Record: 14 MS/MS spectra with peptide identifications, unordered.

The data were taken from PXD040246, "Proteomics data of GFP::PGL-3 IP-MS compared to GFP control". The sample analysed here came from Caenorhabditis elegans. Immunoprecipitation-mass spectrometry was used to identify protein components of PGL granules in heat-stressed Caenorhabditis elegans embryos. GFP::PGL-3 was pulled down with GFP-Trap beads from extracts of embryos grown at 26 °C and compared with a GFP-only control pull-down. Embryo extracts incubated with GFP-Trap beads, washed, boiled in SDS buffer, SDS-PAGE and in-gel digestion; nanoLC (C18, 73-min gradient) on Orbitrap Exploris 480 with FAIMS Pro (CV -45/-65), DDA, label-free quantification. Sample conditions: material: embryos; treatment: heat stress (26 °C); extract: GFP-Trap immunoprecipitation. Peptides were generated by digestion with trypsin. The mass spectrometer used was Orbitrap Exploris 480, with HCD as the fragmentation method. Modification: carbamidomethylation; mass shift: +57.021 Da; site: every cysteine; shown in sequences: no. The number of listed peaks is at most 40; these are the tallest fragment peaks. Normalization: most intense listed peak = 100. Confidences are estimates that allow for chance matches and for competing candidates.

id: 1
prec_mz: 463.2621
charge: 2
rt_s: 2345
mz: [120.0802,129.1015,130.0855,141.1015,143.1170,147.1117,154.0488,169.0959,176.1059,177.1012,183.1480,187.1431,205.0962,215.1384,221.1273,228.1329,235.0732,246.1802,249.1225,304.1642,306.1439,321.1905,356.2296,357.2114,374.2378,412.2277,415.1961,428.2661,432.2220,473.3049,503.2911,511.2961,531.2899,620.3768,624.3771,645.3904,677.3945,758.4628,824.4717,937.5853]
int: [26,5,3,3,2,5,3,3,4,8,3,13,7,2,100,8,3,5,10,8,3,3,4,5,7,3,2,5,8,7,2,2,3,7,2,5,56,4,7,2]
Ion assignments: 147.1117 -> y1 | 246.1802 -> y2 | 374.2378 -> y3 | 473.3049 -> y4 | 620.3768 -> y5 | 677.3945 -> y6 | 249.1225 -> b2 | 306.1439 -> b3 | 129.1015 -> y1-H2O | 130.0855 -> y1-NH3 | 356.2296 -> y3-H2O | 357.2114 -> y3-NH3 | 221.1273 -> a2 | 177.1012 -> internal FG-CO | 205.0962 -> internal FG | 228.1329 -> internal VQ | 304.1642 -> internal GFV | 432.2220 -> internal GFVQ | 120.0802 -> imm(F)
Assignment: TFGFVQVK
Probability correct: 0.99

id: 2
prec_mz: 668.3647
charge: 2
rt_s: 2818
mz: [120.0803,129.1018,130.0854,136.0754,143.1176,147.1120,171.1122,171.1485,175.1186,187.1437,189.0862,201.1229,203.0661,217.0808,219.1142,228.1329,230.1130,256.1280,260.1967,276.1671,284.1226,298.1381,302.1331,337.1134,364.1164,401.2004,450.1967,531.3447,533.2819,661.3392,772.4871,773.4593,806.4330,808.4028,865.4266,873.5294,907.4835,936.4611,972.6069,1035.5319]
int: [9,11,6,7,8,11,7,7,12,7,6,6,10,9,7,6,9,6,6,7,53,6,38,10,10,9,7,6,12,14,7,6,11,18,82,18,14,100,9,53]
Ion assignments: 147.1120 -> y1 | 260.1967 -> y2 | 531.3447 -> y5 | 772.4871 -> y7 | 873.5294 -> y8 | 972.6069 -> y9 | 217.0808 -> b2 | 364.1164 -> b3 | 129.1018 -> y1-H2O | 130.0854 -> y1-NH3 | 189.0862 -> a2
Assignment: SEM[+15.9949]VTQLASILK
Probability correct: 0.90

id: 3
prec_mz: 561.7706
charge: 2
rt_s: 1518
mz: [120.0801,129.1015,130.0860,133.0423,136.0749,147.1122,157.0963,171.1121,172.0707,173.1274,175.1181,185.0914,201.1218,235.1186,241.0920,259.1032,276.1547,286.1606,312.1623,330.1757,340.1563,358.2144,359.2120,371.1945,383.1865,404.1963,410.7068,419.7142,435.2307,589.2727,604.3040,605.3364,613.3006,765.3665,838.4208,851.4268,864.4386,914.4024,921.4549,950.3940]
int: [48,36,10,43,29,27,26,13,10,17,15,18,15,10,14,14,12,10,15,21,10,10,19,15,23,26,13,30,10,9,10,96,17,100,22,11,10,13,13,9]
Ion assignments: 175.1181 -> y1 | 605.3364 -> y5 | 765.3665 -> y6 | 383.1865 -> y6++ | 864.4386 -> y7 | 921.4549 -> y8 | 259.1032 -> b4 | 241.0920 -> b4-H2O | 340.1563 -> b5-H2O | 133.0423 -> imm(C(cam)) | 136.0749 -> imm(Y)
Assignment: GGSGVCPYGLR
Probability correct: 0.99

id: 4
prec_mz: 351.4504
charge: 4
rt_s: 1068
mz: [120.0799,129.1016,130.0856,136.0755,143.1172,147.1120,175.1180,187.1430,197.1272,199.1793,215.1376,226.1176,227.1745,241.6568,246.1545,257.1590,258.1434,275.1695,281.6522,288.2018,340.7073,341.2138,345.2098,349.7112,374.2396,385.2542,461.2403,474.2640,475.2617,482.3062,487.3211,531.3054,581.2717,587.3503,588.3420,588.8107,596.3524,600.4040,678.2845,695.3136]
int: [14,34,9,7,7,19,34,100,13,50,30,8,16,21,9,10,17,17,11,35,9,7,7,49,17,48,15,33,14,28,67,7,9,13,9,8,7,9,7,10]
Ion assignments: 175.1180 -> y1 | 288.2018 -> y2 | 385.2542 -> y3 | 482.3062 -> y4 | 241.6568 -> y4++ | 596.3524 -> y5 | 588.8107 -> y10++ | 227.1745 -> b2 | 461.2403 -> b8++ | 199.1793 -> a2
Assignment: ILDKEHANPPLR
Probability correct: 0.99

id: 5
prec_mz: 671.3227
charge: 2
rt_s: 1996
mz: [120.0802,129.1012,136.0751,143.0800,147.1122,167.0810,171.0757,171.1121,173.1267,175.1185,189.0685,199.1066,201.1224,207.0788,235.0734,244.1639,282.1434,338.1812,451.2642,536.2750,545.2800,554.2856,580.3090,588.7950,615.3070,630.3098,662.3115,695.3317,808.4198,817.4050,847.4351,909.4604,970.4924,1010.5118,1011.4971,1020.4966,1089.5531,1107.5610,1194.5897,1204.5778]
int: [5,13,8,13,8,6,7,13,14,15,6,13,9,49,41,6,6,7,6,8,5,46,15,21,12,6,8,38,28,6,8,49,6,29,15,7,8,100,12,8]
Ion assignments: 175.1185 -> y1 | 338.1812 -> y2 | 451.2642 -> y3 | 580.3090 -> y4 | 695.3317 -> y5 | 808.4198 -> y6 | 909.4604 -> y7 | 1010.5118 -> y8 | 1107.5610 -> y9 | 554.2856 -> y9++ | 1194.5897 -> y10 | 235.0734 -> b2 | 1089.5531 -> y9-H2O | 545.2800 -> y9-H2O++ | 588.7950 -> y10-H2O++ | 171.0757 -> b2-CH4SO | 207.0788 -> a2 | 662.3115 -> p-H2O++ | 171.1121 -> internal PT-CO | 199.1066 -> internal PT | 136.0751 -> imm(Y)
Assignment: M[+15.9949]SPTTIDEIYR
Probability correct: 0.99

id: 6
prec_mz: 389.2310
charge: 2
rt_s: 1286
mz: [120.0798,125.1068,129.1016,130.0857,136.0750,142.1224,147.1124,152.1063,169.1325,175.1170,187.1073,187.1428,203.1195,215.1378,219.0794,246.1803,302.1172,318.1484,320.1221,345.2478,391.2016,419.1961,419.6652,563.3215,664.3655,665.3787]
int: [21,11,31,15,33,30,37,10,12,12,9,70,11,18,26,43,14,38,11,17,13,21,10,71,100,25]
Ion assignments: 147.1124 -> y1 | 246.1803 -> y2 | 345.2478 -> y3 | 563.3215 -> y5 | 664.3655 -> y6 | 215.1378 -> b2 | 129.1016 -> y1-H2O | 130.0857 -> y1-NH3 | 187.1428 -> a2 | 219.0794 -> internal SM | 318.1484 -> internal SMV | 419.1961 -> internal TSMV
Assignment: LTSMVVK
Probability correct: 0.98

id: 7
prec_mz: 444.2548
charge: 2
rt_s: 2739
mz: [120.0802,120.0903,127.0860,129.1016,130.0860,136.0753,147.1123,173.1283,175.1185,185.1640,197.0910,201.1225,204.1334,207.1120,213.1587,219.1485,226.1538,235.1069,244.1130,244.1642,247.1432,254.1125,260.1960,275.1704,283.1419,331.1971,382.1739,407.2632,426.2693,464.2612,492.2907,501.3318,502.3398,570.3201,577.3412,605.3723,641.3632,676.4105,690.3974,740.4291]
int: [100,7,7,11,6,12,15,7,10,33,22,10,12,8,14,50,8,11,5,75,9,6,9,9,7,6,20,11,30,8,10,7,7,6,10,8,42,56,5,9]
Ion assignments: 147.1123 -> y1 | 260.1960 -> y2 | 407.2632 -> y3 | 641.3632 -> y5 | 740.4291 -> y6 | 247.1432 -> b2 | 129.1016 -> y1-H2O | 130.0860 -> y1-NH3 | 219.1485 -> a2 | 382.1739 -> internal AYF | 120.0802 -> imm(F) | 136.0753 -> imm(Y)
Assignment: FVAYFLK
Probability correct: 0.99

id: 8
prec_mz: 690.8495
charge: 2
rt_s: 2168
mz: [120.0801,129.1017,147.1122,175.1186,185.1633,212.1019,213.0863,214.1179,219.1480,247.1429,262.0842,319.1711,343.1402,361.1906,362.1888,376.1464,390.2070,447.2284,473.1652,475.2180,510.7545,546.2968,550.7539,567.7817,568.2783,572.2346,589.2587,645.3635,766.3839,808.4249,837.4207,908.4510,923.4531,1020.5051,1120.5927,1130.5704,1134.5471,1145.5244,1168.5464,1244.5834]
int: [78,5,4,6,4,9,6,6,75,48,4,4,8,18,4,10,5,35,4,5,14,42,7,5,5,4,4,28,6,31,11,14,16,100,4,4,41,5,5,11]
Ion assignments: 175.1186 -> y1 | 319.1711 -> y3 | 390.2070 -> y4 | 447.2284 -> y5 | 546.2968 -> y6 | 645.3635 -> y7 | 808.4249 -> y8 | 923.4531 -> y9 | 1020.5051 -> y10 | 510.7545 -> y10++ | 1134.5471 -> y11 | 567.7817 -> y11++ | 247.1429 -> b2 | 219.1480 -> a2 | 212.1019 -> internal NP | 213.0863 -> internal PD | 214.1179 -> internal VN | 376.1464 -> internal PDY | 475.2180 -> internal PDYV | 120.0801 -> imm(F) | 568.2783 -> y11++ isotope
Assignment: FVNPDYVVGASGR
Probability correct: 0.99

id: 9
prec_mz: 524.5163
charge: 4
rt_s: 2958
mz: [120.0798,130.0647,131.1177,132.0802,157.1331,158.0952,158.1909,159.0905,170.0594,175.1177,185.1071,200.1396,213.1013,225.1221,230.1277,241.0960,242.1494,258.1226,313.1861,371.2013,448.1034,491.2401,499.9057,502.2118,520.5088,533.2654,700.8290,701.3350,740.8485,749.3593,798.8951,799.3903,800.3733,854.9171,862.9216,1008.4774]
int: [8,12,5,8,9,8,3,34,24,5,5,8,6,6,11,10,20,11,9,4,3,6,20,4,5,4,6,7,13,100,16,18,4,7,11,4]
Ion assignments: 175.1177 -> y1 | 491.2401 -> y4 | 700.8290 -> y11++ | 749.3593 -> y12++ | 499.9057 -> y12+++ | 798.8951 -> y13++ | 862.9216 -> y14++ | 258.1226 -> b2 | 371.2013 -> b3 | 158.0952 -> y1-NH3 | 740.8485 -> y12-NH3++ | 230.1277 -> a2 | 242.1494 -> internal LQ | 313.1861 -> internal ALQ | 120.0798 -> imm(F) | 159.0905 -> imm(W) | 701.3350 -> y11++ isotope | 799.3903 -> y13++ isotope
Assignment: WALQVPGFRPEWHCGVR
Probability correct: 0.90

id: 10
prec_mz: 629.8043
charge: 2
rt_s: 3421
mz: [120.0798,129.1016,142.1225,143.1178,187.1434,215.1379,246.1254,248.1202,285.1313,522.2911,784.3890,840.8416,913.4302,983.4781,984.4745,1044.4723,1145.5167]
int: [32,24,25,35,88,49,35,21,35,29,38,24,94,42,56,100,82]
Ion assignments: 522.2911 -> y4 | 784.3890 -> y6 | 913.4302 -> y7 | 1044.4723 -> y8 | 1145.5167 -> y9 | 215.1379 -> b2 | 129.1016 -> y1-H2O | 187.1434 -> a2 | 120.0798 -> imm(F)
Assignment: ITMEDFDFLK
Probability correct: 0.99

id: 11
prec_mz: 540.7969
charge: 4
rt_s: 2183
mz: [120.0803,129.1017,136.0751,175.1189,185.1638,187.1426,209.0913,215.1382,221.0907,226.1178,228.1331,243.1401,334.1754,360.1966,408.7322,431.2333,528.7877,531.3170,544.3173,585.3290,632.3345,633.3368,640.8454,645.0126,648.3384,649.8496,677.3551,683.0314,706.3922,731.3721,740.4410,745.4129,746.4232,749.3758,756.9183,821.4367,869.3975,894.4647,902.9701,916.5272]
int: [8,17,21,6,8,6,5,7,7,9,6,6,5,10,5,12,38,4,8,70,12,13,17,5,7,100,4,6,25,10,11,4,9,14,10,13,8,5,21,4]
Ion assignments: 175.1189 -> y1 | 360.1966 -> y3 | 431.2333 -> y4 | 544.3173 -> y5 | 740.4410 -> y7 | 528.7877 -> y9++ | 585.3290 -> y10++ | 649.8496 -> y11++ | 706.3922 -> y12++ | 756.9183 -> y13++ | 821.4367 -> y14++ | 902.9701 -> y15++ | 645.0126 -> y16+++ | 683.0314 -> y17+++ | 228.1331 -> b2 | 648.3384 -> b5 | 749.3758 -> b6 | 640.8454 -> y11-H2O++ | 894.4647 -> y15-NH3++ | 731.3721 -> b6-H2O | 187.1426 -> internal TL-CO | 215.1382 -> internal TL | 136.0751 -> imm(Y)
Assignment: LNKYETLELCRPVLAQGR
Probability correct: 0.99

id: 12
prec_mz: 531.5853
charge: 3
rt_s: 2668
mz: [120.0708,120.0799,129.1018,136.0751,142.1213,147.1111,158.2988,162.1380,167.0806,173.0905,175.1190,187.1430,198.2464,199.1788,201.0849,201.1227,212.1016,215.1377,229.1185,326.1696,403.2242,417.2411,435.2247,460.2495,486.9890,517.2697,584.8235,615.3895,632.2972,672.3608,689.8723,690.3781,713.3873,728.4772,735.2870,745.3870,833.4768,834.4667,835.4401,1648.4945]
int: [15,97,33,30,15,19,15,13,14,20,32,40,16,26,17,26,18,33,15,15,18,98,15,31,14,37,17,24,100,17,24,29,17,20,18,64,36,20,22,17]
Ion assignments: 175.1190 -> y1 | 403.2242 -> y3 | 517.2697 -> y4 | 632.2972 -> y5 | 745.3870 -> y6 | 201.0849 -> b2 | 735.2870 -> b6 | 173.0905 -> a2 | 120.0799 -> imm(F)
Assignment: AEEEEFLLDNVER
Probability correct: 0.99

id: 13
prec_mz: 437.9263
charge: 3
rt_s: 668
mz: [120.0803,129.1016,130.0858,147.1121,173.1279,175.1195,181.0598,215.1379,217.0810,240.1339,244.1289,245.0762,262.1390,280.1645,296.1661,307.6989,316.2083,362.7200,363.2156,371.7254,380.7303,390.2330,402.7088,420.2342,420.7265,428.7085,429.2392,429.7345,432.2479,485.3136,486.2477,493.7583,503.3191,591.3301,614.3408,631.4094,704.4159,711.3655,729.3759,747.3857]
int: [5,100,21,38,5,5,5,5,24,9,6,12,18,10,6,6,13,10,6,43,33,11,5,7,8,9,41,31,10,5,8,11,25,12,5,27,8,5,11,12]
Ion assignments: 147.1121 -> y1 | 591.3301 -> y5 | 296.1661 -> y5++ | 704.4159 -> y6 | 129.1016 -> b2++ | 130.0858 -> y1-NH3 | 432.2479 -> p-NH3+++
Assignment: KKDVHILETTK
Probability correct: 0.90

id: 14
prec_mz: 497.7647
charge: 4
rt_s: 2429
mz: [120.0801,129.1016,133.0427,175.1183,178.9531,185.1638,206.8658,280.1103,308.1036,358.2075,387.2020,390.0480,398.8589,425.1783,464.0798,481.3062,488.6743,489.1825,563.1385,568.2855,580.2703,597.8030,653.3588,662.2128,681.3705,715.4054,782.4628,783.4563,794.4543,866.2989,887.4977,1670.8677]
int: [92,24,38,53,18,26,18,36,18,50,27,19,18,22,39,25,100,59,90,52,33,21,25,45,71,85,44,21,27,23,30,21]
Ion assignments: 175.1183 -> y1 | 715.4054 -> y6 | 358.2075 -> y6++ | 887.4977 -> y8 | 597.8030 -> y10++ | 568.2855 -> b5 | 681.3705 -> b6 | 794.4543 -> b7 | 120.0801 -> imm(F) | 133.0427 -> imm(C(cam))
Assignment: RPNEALLCFATPSDLKR
Probability correct: 0.90